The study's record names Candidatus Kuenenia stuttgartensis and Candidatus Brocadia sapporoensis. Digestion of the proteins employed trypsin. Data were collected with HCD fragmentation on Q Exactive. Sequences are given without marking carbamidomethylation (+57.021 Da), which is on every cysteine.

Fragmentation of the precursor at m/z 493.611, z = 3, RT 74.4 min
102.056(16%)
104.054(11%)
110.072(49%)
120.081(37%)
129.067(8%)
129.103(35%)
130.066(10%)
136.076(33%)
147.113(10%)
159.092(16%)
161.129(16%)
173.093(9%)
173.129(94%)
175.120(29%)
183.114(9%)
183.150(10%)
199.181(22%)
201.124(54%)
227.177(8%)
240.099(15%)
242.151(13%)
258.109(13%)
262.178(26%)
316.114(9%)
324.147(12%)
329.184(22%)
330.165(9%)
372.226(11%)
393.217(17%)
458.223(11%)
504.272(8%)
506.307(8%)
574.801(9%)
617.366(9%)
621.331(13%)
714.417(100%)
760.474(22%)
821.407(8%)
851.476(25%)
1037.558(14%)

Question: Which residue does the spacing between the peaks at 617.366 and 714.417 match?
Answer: That is a gap of 97.051, so it matches proline (P) (residue mass 97.053).

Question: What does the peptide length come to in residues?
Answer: It contains 12 residues.

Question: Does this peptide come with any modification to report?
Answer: No.

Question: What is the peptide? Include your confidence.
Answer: ISIQWHPLSLER
Reliability: very high
Alternatives: none

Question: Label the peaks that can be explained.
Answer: {"102.056": "imm. E", "110.072": "imm. H", "159.092": "imm. W", "173.129": "a2", "175.120": "y1", "183.114": "b2-H2O", "201.124": "b2", "242.151": "internal IQ", "324.147": "internal WH", "329.184": "internal SIQ", "330.165": "internal SLE", "574.801": "y9-NH3++", "617.366": "y5", "714.417": "y6", "851.476": "y7", "1037.558": "y8"}

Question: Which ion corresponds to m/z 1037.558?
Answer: At m/z 1037.558 the ion is y8, which denotes the last 8 residues (WHPLSLER), charge 1+.

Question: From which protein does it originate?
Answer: Nitrite oxidoreductase subunit C (nrxC, Q1PZD4, Kuenenia stuttgartiensis), residues 307 to 318.

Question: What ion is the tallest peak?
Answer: Peak at m/z 714.417, assigned y6: the last 6 residues (PLSLER), charge 1+.

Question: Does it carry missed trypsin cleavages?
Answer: There are none.